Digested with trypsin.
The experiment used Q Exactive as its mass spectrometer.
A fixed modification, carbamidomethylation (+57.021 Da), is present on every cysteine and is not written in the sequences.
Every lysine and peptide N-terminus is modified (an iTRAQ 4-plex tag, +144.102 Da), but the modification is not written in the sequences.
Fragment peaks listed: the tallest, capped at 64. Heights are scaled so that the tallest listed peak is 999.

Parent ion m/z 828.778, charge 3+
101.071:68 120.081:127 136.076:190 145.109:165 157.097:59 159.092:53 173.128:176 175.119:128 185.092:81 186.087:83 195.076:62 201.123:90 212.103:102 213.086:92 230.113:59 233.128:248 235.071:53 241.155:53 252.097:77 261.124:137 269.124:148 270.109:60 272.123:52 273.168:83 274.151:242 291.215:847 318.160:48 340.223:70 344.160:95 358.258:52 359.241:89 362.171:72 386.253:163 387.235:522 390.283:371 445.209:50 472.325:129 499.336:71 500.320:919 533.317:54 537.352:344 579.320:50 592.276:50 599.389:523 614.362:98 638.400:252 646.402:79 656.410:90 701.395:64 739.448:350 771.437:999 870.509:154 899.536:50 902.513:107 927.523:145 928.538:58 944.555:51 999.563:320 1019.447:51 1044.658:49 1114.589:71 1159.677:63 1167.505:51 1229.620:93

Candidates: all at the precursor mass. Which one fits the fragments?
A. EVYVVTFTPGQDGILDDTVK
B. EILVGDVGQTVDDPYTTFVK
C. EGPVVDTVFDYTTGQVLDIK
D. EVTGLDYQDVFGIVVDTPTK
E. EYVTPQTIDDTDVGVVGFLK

B; EILVGDVGQTVDDPYTTFVK. How many b and y ions match? 3 for A, 17 for B, 2 for C, 2 for D and 2 for E.

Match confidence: 0.99
Interpreted peaks: imm Q (101.071); imm F (120.081); imm Y (136.076); whole tag (145.109); int(VG) (157.097); int(TV-CO) (173.128); int(DP-CO) (185.092); int(GQ) (186.087); int(TV) (201.123); int(QT-H2O) (212.103); int(DP) (213.086); int(QT) (230.113); int(PY-CO) (233.128); int(PY) (261.124); int(VGD) (272.123); b1 (274.151); y1 (291.215); int(PYT-H2O) (344.160); a2 (359.241); int(PYT) (362.171); b2 (387.235); y2 (390.283); a3 (472.325); b3 (500.320); y3 (537.352); b4 (599.389); y4 (638.400); b5 (656.410); y5 (739.448); b6 (771.437); b7 (870.509); a8 (899.536); y6 (902.513); b8 (927.523); y7 (999.563); y8 (1114.589); y9 (1229.620)